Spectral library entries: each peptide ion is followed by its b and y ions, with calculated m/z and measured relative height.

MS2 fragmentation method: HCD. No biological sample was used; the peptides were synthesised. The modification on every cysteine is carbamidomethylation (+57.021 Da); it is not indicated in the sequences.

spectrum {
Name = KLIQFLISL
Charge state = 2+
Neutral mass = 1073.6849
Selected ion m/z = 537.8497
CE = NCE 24
 Product m/z    intensity          Ion
======================================
     132.102         19.0           y1
     219.134         98.0           y2
     315.702          2.0         b5^2
     332.218          8.0           y3
     355.270          6.0           b3
     372.244          8.0         b6^2
     428.786          5.0         b7^2
     445.302          2.0           y4
     472.302         12.0         b8^2
     483.329          5.0           b4
     592.370          3.0           y5
     630.397         12.0           b5
     720.429          2.0           y6
     743.481         37.0           b6
     856.565        100.0           b7
     943.598         24.0           b8
}

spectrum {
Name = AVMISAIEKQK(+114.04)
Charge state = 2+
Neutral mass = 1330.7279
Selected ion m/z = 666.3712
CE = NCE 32
 Product m/z    intensity          Ion
======================================
     171.113         28.0           b2
     261.156          7.0           y1
     302.153         37.0           b3
     380.222          3.0         y5^2
     415.237          5.0           b4
     515.798          3.0         y8^2
     517.309         13.0           y3
     573.307          4.0           b6
     646.352         19.0           y4
     759.436         23.0           y5
     830.473         25.0           y6
     917.505        100.0           y7
    1030.589         29.0           y8
    1161.630         19.0           y9
}

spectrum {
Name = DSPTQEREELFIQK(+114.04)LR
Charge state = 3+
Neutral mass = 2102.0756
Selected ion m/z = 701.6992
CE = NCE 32
 Product m/z    intensity          Ion
======================================
     175.119         51.0           y1
     203.066         13.0           b2
     288.203         46.0           y2
     386.245          9.0         y5^2
     530.341         34.0           y3
     645.364         10.0         y9^2
     658.399         93.0           y4
     723.415         16.0        y10^2
     771.484         58.0           y5
     787.936         15.0        y11^2
     851.965         36.0        y12^2
     902.489         86.0        y13^2
     918.552         41.0           y6
     951.016        100.0        y14^2
     994.532          8.0        y15^2
    1031.636          9.0           y7
    1185.538         19.0          b10
    1332.607         13.0          b11
}

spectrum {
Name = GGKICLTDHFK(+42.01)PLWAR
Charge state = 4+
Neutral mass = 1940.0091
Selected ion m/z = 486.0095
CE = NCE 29
 Product m/z    intensity          Ion
======================================
     175.119         19.0           y1
     216.621          2.0         y3^2
     243.145          2.0           b3
     246.156         29.0           y2
     321.690          3.0         y5^2
     356.229          7.0           b4
     432.235        100.0           y3
     491.742          9.0         b9^2
     516.260         10.0           b5
     545.319         14.0           y4
     548.806          3.0         y8^2
     565.277          9.0        b10^2
     629.344          6.0           b6
     642.372         27.0           y5
     650.329         95.0        b11^2
     656.844         10.0        y10^2
     698.856          7.0        b12^2
     713.385          3.0        y11^2
     755.398          6.0        b13^2
     793.401          2.0        y12^2
     812.478          2.0           y6
     959.546          3.0           y7
     982.477          3.0           b9
    1129.546          2.0          b10
}